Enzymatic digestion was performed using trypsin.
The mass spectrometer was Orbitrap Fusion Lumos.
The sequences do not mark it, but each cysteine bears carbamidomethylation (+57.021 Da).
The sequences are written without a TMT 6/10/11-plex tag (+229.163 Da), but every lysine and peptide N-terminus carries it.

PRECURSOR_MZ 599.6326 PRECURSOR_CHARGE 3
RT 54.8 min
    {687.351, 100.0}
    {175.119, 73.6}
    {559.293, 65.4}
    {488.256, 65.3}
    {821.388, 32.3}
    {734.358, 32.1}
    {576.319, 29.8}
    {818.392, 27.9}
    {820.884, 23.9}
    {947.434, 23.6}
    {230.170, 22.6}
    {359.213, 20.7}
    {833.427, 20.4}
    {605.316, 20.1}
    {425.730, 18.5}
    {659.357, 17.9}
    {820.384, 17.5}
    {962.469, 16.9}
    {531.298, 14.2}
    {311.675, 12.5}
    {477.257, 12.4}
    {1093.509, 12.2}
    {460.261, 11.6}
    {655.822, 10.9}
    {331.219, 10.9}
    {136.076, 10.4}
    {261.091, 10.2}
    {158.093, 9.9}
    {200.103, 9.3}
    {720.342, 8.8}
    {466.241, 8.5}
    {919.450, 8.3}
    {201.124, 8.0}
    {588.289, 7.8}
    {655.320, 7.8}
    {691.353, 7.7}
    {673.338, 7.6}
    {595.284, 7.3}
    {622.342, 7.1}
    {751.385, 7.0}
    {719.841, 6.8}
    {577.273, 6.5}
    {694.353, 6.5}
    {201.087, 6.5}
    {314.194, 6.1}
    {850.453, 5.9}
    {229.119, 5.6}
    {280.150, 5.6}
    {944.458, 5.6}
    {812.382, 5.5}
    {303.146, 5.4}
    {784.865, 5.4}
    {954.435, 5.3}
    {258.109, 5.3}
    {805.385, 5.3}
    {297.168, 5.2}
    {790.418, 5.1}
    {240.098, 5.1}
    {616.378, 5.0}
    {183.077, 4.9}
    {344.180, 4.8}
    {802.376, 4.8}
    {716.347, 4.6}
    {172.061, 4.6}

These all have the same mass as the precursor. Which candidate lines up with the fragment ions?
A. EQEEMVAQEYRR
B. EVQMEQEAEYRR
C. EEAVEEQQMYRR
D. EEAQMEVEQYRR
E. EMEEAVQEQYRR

Choice D (EEAQMEVEQYRR).

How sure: very strong, 99%
Annotation:
136.076  Y immonium
158.093  y1-NH3
175.119  y1
183.077  EA-H2O internal
200.103  AQ internal
201.087  EA internal
201.124  EV-CO internal
229.119  EV internal
230.170  tag ion
240.098  EQ-H2O internal
258.109  EQ internal
261.091  ME internal
311.675  y4(2+)
314.194  y2-NH3
331.219  y2
359.213  b1
425.730  y6(2+)
460.261  a2
477.257  y3-NH3
488.256  b2
531.298  a3
559.293  b3
577.273  EQYR internal
605.316  y4-NH3
622.342  y4
655.320  y10(2+)
655.822  y10(2+) iso1
659.357  a4
687.351  b4
719.841  y11(2+)
720.342  y11(2+) iso1
734.358  y5-NH3
751.385  y5
818.392  b5
833.427  y6-NH3
850.453  y6
947.434  b6
962.469  y7-NH3
1093.509  y8-NH3